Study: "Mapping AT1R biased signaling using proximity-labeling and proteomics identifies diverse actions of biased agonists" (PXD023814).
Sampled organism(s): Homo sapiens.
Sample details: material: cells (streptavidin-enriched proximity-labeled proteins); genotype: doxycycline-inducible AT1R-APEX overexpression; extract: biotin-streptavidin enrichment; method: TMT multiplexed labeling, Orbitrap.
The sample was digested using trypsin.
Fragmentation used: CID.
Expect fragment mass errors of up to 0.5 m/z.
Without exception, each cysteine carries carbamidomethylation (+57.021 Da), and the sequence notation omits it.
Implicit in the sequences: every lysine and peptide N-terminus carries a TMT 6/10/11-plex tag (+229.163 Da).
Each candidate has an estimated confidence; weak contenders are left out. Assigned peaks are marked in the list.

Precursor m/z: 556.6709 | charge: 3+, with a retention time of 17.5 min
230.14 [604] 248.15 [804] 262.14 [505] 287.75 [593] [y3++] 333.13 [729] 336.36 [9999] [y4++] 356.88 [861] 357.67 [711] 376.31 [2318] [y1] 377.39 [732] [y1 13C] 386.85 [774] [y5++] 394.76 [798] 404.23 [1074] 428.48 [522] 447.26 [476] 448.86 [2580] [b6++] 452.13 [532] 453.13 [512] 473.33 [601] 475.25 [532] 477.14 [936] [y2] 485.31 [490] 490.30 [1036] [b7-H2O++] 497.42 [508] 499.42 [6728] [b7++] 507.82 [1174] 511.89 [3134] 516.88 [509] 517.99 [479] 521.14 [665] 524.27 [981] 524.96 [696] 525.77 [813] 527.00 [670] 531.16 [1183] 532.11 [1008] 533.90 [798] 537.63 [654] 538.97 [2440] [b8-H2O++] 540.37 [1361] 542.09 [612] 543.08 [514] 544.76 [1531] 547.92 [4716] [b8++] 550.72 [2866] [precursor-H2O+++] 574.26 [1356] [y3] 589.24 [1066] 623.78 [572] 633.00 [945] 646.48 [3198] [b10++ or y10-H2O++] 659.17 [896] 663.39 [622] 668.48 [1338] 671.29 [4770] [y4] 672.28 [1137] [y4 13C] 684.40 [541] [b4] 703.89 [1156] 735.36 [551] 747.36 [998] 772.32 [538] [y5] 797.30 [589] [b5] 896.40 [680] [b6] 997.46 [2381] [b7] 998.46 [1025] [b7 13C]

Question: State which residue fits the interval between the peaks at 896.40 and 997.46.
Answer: Subtraction gives 101.06, which matches the residue mass of threonine (T) (101.05).

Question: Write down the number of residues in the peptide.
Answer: It has 11 residues.

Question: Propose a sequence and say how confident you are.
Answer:
- EEPVIVTPPTK, 99%